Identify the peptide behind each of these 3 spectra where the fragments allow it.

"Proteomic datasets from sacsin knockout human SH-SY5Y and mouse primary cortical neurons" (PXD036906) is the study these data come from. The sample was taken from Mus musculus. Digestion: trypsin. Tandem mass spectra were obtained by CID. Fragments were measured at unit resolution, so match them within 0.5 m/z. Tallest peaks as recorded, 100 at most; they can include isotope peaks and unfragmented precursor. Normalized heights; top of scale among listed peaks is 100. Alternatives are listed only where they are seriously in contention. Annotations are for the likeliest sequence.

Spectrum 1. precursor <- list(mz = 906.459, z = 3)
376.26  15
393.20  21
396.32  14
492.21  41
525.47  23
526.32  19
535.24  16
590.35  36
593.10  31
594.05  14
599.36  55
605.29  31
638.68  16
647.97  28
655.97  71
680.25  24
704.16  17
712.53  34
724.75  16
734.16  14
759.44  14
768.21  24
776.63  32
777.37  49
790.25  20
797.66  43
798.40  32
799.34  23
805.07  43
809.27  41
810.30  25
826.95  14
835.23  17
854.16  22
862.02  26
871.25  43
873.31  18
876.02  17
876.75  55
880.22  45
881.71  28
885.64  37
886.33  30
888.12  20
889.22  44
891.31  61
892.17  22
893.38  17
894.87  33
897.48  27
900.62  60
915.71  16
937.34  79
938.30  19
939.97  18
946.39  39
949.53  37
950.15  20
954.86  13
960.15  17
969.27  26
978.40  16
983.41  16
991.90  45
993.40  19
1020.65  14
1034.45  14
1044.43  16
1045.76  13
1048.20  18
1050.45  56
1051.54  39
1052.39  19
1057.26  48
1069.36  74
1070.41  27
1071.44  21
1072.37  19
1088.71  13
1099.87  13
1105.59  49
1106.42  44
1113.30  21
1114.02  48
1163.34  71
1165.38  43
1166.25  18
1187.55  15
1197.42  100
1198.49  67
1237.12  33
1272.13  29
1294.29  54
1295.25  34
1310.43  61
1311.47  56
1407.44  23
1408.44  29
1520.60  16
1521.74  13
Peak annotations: {"393.20": "y3", "605.29": "y5", "734.16": "y6", "835.23": "y7", "1069.36": "y9", "535.24": "y9^2", "1197.42": "y10", "599.36": "y10^2", "1310.43": "y11", "655.97": "y11^2", "712.53": "y12^2", "777.37": "y13^2", "891.31": "y15^2", "954.86": "y16^2", "593.10": "b3", "680.25": "b4", "809.27": "b5", "937.34": "b6", "1050.45": "b7", "1165.38": "b8", "1294.29": "b9", "1407.44": "b10", "704.16": "b10^2", "1520.60": "b11", "873.31": "b13^2", "1057.26": "b16^2", "1163.34": "b18^2", "1272.13": "b20^2", "983.41": "b15-H2O^2", "492.21": "y4 or b2", "1113.30": "y19^2 or b17^2", "900.62": "parent-H2O^3", "594.05": "b3+i", "810.30": "b5+i", "938.30": "b6+i", "1051.54": "b7+i", "1070.41": "y9+i", "1166.25": "b8+i", "1198.49": "y10+i", "1295.25": "b9+i", "1311.47": "y11+i", "1521.74": "b11+i"}
Candidate: [+229.1629]-DFTSEQIDEILQN[-17.0265]HTEIVFAR (0.70)
Precursor neutral mass: 2716.355 Da

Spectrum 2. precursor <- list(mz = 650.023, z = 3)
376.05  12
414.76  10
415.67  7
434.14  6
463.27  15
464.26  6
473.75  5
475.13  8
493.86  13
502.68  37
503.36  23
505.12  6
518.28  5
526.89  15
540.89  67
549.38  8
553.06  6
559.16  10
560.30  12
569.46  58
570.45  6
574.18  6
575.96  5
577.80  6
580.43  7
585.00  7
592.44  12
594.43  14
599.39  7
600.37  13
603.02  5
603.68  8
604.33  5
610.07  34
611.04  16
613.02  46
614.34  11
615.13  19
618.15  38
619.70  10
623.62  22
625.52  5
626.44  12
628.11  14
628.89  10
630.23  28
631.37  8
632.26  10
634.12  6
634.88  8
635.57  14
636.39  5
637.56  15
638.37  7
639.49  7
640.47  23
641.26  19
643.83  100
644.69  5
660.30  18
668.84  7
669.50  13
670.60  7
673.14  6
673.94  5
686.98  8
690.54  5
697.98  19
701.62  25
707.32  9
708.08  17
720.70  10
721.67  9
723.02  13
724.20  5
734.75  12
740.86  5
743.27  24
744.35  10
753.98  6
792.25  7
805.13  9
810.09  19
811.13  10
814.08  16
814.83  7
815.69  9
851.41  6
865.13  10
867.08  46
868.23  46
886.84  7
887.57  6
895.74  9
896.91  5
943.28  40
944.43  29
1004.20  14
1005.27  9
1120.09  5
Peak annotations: {"553.06": "y5", "610.07": "y6", "723.02": "y7", "810.09": "y8", "867.08": "y9", "1004.20": "y10", "502.68": "y10^2", "630.23": "b4", "743.27": "b5", "943.28": "b7", "540.89": "b8^2", "569.46": "b9^2", "613.02": "b10^2", "697.98": "b12^2", "805.13": "b15^2", "886.84": "b16^2", "660.30": "b11-H2O^2", "643.83": "parent-H2O^3", "611.04": "y6+i", "631.37": "b4+i", "724.20": "y7+i", "744.35": "b5+i", "811.13": "y8+i", "944.43": "b7+i", "1005.27": "y10+i"}
Candidate: [+229.1629]-VSTLLAEHGSLGSGAYR at M+1 (0.99)
Precursor neutral mass: 1947.047 Da (M+1 peak)

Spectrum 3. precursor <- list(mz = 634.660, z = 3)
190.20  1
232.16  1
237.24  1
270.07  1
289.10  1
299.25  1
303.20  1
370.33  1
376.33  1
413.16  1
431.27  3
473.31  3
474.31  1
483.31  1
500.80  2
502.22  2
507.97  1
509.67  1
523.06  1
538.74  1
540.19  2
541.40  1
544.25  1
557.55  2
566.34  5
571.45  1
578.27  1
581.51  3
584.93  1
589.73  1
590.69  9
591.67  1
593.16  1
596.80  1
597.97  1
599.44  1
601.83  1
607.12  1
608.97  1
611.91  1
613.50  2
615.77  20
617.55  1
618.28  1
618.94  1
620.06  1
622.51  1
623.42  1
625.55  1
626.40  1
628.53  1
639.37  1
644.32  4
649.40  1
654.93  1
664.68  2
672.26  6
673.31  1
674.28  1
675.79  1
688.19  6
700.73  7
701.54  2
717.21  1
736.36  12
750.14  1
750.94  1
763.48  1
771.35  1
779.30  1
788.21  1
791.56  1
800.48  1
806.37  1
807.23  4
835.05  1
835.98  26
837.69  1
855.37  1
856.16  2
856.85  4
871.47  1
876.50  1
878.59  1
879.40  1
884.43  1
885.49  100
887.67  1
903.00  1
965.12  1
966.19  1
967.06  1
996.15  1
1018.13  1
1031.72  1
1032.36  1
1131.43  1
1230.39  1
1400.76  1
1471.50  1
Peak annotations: {"431.27": "y4", "502.22": "y5", "672.26": "y7", "473.31": "b2", "566.34": "b8^2", "615.77": "b9^2", "644.32": "b10^2", "700.73": "b11^2", "736.36": "b12^2", "835.98": "b14^2", "885.49": "b15^2", "474.31": "b2+i", "673.31": "y7+i"}
Candidate: [+229.1629]-NEEDATELVGLAQAVN (0.90)
Precursor neutral mass: 1900.958 Da